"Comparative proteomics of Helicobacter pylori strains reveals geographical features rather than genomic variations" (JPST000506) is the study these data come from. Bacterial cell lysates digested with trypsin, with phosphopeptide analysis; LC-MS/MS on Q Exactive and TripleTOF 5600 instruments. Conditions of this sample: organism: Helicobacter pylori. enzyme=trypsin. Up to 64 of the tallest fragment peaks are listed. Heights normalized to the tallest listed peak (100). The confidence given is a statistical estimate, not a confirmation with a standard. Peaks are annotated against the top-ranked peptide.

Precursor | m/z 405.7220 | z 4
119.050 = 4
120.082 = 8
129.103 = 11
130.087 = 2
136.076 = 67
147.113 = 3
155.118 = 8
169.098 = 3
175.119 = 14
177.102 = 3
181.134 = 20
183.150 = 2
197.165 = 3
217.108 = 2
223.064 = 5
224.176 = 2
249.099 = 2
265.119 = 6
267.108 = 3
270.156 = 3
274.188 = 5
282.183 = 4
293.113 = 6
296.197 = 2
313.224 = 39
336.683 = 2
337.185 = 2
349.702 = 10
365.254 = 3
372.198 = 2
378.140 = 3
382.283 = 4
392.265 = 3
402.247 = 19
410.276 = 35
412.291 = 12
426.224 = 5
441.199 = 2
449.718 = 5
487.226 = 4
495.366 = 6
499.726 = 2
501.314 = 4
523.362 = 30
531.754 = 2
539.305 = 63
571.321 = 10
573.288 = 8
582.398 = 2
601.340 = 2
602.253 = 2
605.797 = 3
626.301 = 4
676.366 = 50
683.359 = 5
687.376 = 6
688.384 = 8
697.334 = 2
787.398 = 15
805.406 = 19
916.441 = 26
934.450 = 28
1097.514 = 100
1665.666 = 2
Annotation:
imm(Y): 136.076
int. AP: 169.098
y1: 175.119
b2-18: 224.176
int. EH-18: 249.099
int. YE-28: 265.119
int. EH: 267.108
y4^2: 270.156
y2: 274.188
int. IAP: 282.183
int. YE: 293.113
b3-17: 296.197
b3: 313.224
a4: 382.283
b4-18: 392.265
y3: 402.247
b4: 410.276
a5: 495.366
b5: 523.362
y4: 539.305
y9^2: 605.797
y5: 676.366
y6-18: 787.398
y6: 805.406
y7-18: 916.441
y7: 934.450
y8: 1097.514
Possible peptides:
1. KIAPLYEEHHQVR [confident]
Modified residues: none | Molecular formula: C73H114N22O20 | Calculated monoisotopic mass: 1618.8580 Da | Matched intensity: 76% | Bond coverage: 10 of 12 | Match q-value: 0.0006 | Measured neutral mass: 1618.859 Da
Probable second peptide in the scan: KGILIGETRPK/3 at m/z 404.59, with y1 147.113, b4 412.291, y4 501.314, b6 582.398, y6 687.376